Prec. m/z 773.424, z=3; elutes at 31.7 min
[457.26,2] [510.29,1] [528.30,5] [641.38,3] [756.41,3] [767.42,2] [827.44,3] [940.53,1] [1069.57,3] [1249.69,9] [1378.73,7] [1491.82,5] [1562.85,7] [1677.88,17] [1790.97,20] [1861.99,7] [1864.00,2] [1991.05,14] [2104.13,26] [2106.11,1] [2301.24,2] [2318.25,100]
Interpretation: TLLEAIDAIEPPSRPSDKPLR
Assignment confidence: probable, 90%
Lower-ranked matches: none in contention
Backbone bonds with an ion: 9 of 20 | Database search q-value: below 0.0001 | From protein: Elongation factor 1-alpha (PDIGIT_LOCUS6893, A0A9W4XJF6) | Protein's organism: Periconia digitata | Observed mass: 2317.250 Da | Order not fixed by the main ion series: T1-L2, P11-R21
Fragment ions: {"y11": 1249.69, "y12": 1378.73, "y13": 1491.82, "y14": 1562.85, "y15": 1677.88, "y16": 1790.97, "y17": 1861.99, "y18": 1991.05, "y19": 2104.13, "b4": 457.26, "b5": 528.30, "b6": 641.38, "b7": 756.41, "b8": 827.44, "b9": 940.53, "b10": 1069.57, "b5-H2O": 510.29, "precursor-H2O(3+)": 767.42, "precursor": 2318.25}

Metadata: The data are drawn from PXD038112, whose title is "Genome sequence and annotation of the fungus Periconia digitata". Material from Periconia digitata was analysed. Conditions of this sample: strain: Y3 (CNCM I-4278); material: mycelium. Proteolytic enzyme: trypsin. Instrument: timsTOF Pro.